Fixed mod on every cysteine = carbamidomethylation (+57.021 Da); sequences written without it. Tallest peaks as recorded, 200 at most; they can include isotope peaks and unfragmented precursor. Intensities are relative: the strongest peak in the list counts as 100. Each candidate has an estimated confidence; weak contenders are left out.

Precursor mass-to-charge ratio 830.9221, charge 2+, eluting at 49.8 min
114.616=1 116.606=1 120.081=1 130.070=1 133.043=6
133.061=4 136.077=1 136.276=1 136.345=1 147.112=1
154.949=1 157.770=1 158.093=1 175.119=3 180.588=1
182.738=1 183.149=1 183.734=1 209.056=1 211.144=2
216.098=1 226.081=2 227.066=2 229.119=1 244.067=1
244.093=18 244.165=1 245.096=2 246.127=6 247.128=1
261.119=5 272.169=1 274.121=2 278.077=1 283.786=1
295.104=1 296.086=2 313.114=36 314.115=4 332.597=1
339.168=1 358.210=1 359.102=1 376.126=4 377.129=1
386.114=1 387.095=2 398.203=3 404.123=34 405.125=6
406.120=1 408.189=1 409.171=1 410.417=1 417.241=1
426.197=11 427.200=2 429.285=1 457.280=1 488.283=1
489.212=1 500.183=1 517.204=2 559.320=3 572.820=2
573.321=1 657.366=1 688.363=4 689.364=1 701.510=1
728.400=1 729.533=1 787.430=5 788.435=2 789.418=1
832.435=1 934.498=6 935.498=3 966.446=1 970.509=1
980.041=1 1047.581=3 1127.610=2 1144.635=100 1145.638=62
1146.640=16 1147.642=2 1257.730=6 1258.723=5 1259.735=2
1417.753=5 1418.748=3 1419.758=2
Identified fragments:
ion	m/z
Imm-F	120.081
Imm-C(cam)	133.043
y1-NH3+	158.093
y1+	175.119
int. IP-CO	183.149
int. IP	211.144
a2+	216.098
b2-H2O+	226.081
b2-NH3+	227.066
int. VE	229.119
b2+	244.093
b2+ 13C	245.096
int. CI-CO	246.127
int. CI-CO 13C	247.128
int. CI	274.121
int. PLF	358.210
a3+	376.126
a3+ 13C	377.129
b3-H2O+	386.114
b3-NH3+	387.095
b3+	404.123
b3+ 13C	405.125
y3+	417.241
int. PLFV	457.280
y4+	488.283
a4+	489.212
b4-NH3+	500.183
b4+	517.204
y5+	559.320
y10++	572.820
y10++ 13C	573.321
y6+	688.363
y6+ 13C	689.364
y7+	787.430
y7+ 13C	788.435
y8+	934.498
y8+ 13C	935.498
y9+	1047.581
y10-NH3+	1127.610
y10+	1144.635
y10+ 13C	1145.638
y10+ 13C2	1146.640
y10+ 13C3	1147.642
y12+	1417.753
y12+ 13C	1418.748
y12+ 13C2	1419.758
Proposed peptide: DQCIPLFVEAALER
Chance of being right: 0.99
Close rivals: none found
Calculated mass: 1659.8290 Da | Precursor error: +0.4 ppm | From protein: Importin-7 (IPO7, O95373) | Taxon: Homo sapiens | Residues whose order the peaks leave open: D1-Q2, L12-E13

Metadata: Species of origin: Homo sapiens. Sample conditions: run type: fraction series; strain: Hep3B; material: cells; health: hepatocellular carcinoma; method: Q Exactive, data-dependent LC-MS/MS; fraction: fraction 6. Precursors were fragmented using HCD.